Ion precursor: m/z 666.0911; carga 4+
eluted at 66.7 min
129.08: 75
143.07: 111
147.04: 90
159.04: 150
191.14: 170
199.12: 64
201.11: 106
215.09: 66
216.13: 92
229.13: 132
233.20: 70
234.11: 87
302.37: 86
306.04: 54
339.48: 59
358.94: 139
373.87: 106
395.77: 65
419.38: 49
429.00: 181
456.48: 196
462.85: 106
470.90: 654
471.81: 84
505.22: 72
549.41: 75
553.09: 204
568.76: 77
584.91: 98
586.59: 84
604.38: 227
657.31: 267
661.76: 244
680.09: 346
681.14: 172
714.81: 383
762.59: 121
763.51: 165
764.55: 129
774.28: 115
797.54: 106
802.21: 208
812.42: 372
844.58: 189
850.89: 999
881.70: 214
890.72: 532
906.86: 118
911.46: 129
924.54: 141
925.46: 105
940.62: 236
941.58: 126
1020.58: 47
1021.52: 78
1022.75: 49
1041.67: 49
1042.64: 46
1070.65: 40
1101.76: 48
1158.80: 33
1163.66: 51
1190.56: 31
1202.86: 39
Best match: TGTNFTLRELGLGEMTPPHGTLYR (confidence 90%)
PTMs: none | Molecular formula: C117H185N33O36S | Error: -1.0 ppm | Intensity explained: 31% | Bonds covered: 7 of 23 | Source protein: Teneurin-4 (Tenm4, Q3UHK6) | Residues: 74-97 | Species: Mus musculus | Order not shown by the fragments: T1-G2, T3-N4, T6-G11, G13-M15, P17-R24
Ions assigned:
129.08: 75 "?"
143.07: 111 "?"
147.04: 90 "?"
159.04: 150 "b2"
191.14: 170 "?"
199.12: 64 "?"
201.11: 106 "?"
215.09: 66 "?"
216.13: 92 "?"
229.13: 132 "?"
233.20: 70 "?"
234.11: 87 "?"
302.37: 86 "?"
306.04: 54 "?"
339.48: 59 "?"
358.94: 139 "?"
373.87: 106 "?"
395.77: 65 "?"
419.38: 49 "?"
429.00: 181 "?"
456.48: 196 "?"
462.85: 106 "?"
470.90: 654 "y8++"
471.81: 84 "?"
505.22: 72 "?"
549.41: 75 "?"
553.09: 204 "?"
568.76: 77 "?"
584.91: 98 "?"
586.59: 84 "?"
604.38: 227 "b6-H2O"
657.31: 267 "?"
661.76: 244 "precursor-H2O++++"
680.09: 346 "y12++"
681.14: 172 "?"
714.81: 383 "y19+++"
762.59: 121 "?"
763.51: 165 "y20+++"
764.55: 129 "?"
774.28: 115 "?"
797.54: 106 "?"
802.21: 208 "?"
812.42: 372 "y15-H2O++"
844.58: 189 "?"
850.89: 999 "?"
881.70: 214 "?"
890.72: 532 "?"
906.86: 118 "?"
911.46: 129 "?"
924.54: 141 "?"
925.46: 105 "?"
940.62: 236 "y8"
941.58: 126 "y8 isotope"
1020.58: 47 "?"
1021.52: 78 "?"
1022.75: 49 "?"
1041.67: 49 "y9"
1042.64: 46 "?"
1070.65: 40 "?"
1101.76: 48 "?"
1158.80: 33 "?"
1163.66: 51 "?"
1190.56: 31 "b11"
1202.86: 39 "?"

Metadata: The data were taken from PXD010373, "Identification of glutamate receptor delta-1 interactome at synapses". Organism(s): Mus musculus. The study maps proteins that bind the glutamate receptor delta-1 (GluD1) at developing synapses, to explain how it organises inhibitory synapses. GluD1 was immunoprecipitated from synaptic membrane fractions of postnatal day 15 mouse brains in three independent replicates, each compared with a control pull-down using total rabbit IgG. The sample: strain: Swiss; material: brain synaptic membrane fraction; time: postnatal day 15; extract: immunoprecipitation, on-bead tryptic digest. Protease used: trypsin. The measurements used Orbitrap Fusion Lumos as the mass spectrometer and HCD for fragmentation. Fragment m/z values are accurate only to about 0.5.